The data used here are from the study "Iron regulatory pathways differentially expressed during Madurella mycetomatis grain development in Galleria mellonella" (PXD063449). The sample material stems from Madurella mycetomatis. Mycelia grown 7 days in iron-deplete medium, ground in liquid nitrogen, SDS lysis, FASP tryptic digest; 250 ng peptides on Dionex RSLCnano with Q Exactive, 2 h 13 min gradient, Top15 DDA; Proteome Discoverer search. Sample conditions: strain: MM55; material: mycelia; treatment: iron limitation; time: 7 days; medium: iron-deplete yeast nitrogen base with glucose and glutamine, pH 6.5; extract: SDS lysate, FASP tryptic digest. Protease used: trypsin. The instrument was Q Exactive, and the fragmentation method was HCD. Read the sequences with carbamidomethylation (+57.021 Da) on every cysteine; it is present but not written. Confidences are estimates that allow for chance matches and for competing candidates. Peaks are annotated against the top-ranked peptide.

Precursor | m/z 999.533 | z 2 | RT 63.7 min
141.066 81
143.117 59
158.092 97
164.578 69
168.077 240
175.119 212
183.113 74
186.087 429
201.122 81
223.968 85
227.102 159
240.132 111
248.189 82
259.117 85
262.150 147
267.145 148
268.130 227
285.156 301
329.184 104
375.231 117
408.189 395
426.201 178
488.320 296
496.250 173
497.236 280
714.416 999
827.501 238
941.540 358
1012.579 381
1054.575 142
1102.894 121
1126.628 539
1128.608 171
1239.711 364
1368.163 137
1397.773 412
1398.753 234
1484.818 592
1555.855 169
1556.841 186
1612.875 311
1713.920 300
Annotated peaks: 175.119 y1, 262.150 y2, 375.231 y3, 488.320 y4, 714.416 y6, 827.501 y7, 941.540 y8, 1012.579 y9, 1126.628 y10, 1239.711 y11, 1397.773 y13, 1484.818 y14, 1555.855 y15, 1612.875 y16, 1713.920 y17, 186.087 b2, 285.156 b3, 168.077 b2-18, 267.145 b3-18, 268.130 b3-17, 426.201 b5-17, 496.250 b6-18, 497.236 b6-17, 158.092 a2, 183.113 internal VT-18, 201.122 internal VT, 227.102 internal PE, 329.184 internal TLN
Possible identities:
#1 QGVTGASGTLNANLPELLSR (confident, 99%)
Share of listed intensity explained: 80%
Cleavages seen: 16 of 19
Protein's organism: Madurella mycetomatis